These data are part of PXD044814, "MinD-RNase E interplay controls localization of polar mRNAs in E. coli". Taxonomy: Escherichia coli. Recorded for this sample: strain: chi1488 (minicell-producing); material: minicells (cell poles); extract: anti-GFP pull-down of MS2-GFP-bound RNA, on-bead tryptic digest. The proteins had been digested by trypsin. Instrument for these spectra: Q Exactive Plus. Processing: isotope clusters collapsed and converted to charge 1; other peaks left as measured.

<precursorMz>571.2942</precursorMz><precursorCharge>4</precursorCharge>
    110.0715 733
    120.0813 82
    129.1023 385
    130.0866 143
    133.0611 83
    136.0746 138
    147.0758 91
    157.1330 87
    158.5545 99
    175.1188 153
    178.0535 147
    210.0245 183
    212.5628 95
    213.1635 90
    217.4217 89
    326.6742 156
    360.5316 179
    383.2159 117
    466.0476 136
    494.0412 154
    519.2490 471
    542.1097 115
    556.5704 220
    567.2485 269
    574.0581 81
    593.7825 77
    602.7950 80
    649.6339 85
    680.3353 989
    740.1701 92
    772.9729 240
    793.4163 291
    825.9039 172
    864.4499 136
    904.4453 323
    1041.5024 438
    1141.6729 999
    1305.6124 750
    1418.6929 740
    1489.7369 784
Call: SVAHGDLIAITYHSNALQSER
Posterior probability: 99%
Not ruled out: nothing close
Elemental formula: C98H156N30O33; Theoretical neutral mass: 2281.1451 Da; Error: +1.1 ppm; Bonds covered: 11 of 20; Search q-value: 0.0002; Species: Escherichia coli; Order taken from the database: S1-D6, S14-A16, Q18-E20
What each peak is:
ion	m/z
y1	175.1188
y4	519.2490
y8	904.4453
y9	1041.5024
y10^2	602.7950
y11	1305.6124
y12	1418.6929
y13	1489.7369
b6	567.2485
b7	680.3353
b8	793.4163
b9	864.4499
b16^2	825.9039
y10-18^2	593.7825
imm. H	110.0715
imm. Y	136.0746